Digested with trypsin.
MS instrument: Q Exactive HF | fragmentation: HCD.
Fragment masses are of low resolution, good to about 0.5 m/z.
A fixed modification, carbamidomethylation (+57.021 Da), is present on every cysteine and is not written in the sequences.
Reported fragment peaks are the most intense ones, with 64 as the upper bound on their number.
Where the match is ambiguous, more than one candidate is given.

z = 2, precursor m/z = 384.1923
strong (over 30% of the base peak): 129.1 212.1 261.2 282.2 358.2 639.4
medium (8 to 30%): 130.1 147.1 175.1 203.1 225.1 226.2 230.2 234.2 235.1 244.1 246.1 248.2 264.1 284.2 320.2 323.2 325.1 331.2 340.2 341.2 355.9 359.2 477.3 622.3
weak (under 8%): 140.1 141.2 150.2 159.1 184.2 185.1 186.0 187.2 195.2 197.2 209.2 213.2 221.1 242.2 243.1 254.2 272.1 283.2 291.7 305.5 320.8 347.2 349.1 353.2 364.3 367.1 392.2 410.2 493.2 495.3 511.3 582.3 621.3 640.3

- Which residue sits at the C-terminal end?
  K = lysine.

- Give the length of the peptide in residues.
  It contains 8 residues.

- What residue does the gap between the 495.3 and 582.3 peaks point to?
  The step is 87.0; serine (S) has residue mass 87.0 and matches it.

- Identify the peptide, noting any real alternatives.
  1. GAGSHPNK | 0.99

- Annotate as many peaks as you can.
  b2	129.1
y1	147.1
b3	186.0
y2-17	244.1
y4^2	248.2
y2	261.2
y6^2	320.2
y3-18	340.2
y3-17	341.2
y7^2	355.9
y3	358.2
y3 isotope	359.2
b5-18	392.2
b5	410.2
y4	495.3
y5	582.3
b7	621.3
y6-17	622.3
y6	639.4
y6 isotope	640.3

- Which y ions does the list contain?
  y1, y2, y3, y4, y5, y6 and y7.